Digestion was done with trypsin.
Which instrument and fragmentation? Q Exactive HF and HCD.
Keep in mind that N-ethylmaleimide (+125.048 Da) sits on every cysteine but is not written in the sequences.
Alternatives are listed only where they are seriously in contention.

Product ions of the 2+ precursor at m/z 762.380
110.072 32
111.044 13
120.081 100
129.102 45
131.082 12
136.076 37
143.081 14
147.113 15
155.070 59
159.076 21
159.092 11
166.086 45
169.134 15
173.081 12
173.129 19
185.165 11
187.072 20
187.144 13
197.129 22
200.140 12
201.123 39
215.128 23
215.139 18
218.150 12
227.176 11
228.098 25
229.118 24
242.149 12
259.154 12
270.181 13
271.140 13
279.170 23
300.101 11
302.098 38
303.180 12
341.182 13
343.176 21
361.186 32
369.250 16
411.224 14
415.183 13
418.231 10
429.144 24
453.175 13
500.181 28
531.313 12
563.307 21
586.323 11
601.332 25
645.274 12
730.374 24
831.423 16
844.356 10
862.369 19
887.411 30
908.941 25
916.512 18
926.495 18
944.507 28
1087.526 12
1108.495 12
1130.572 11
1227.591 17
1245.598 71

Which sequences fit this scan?
GTSLK[GG]ETIDADIF
Conf.: 99%
Also possible: none close

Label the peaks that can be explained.
166.086 (y1); 279.170 (y2); 159.076 (b2); 601.332 (b5); 730.374 (b6); 831.423 (b7); 944.507 (b8); 1130.572 (b10); 1245.598 (b11); 228.098 (b3-H2O); 341.182 (b4-H2O); 926.495 (b8-H2O); 1227.591 (b11-H2O); 131.082 (a2); 916.512 (a8); 302.098 (int. DAD); 415.183 (int. IDAD); 586.323 (int. LK[GG]ET); 120.081 (immonium F)